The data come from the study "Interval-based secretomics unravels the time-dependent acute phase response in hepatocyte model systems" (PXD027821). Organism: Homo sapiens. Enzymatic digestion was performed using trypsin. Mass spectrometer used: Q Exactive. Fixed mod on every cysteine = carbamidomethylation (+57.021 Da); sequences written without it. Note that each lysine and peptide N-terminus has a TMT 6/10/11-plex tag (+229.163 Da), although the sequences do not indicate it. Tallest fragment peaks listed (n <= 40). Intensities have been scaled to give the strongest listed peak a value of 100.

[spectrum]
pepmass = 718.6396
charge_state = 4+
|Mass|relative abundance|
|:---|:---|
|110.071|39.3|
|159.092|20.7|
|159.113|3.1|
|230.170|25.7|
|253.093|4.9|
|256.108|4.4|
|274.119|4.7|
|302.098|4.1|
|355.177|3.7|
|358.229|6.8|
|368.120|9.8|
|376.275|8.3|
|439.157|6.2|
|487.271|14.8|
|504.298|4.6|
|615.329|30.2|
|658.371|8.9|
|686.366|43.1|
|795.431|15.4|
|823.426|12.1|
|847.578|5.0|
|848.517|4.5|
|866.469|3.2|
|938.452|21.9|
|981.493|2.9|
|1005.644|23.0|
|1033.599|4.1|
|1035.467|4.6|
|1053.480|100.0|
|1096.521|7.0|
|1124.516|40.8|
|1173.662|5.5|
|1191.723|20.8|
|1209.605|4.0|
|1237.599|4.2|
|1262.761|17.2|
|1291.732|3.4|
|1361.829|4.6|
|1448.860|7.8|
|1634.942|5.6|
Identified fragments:
110.071	H immonium
159.092	W immonium
230.170	cleaved tag
253.093	int. HD
256.108	int. WS-18
274.119	int. WS
302.098	int. DDA
358.229	b(1)
368.120	int. HDD
376.275	y(1)
439.157	int. AHDD
487.271	b(2)
615.329	b(3)
658.371	a(4)
686.366	b(4)
795.431	a(5)
823.426	b(5)
847.578	y(3)
938.452	b(6)
1005.644	y(5)
1035.467	b(7)-18
1053.480	b(7)
1096.521	a(8)
1124.516	b(8)
1191.723	y(6)
1209.605	a(9)
1237.599	b(9)
1262.761	y(7)
1361.829	y(8)
1448.860	y(9)
1634.942	y(10)
Match: QEQAHDDAIWSVAWGTNKK, confident
Modified residues: only the fixed ones | Chemical formula: C120[13C]12H202N31[15N]3O37 | Monoisotopic mass: 2870.5284 Da | Precursor mass error: +0.3 ppm | Matched intensity: 94% | Bond coverage: 16 of 18 | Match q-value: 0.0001 | From protein: Superkiller complex protein 8 (SKIC8, Q9GZS3) | Stretches of unproven order: G15-T16, N17-K18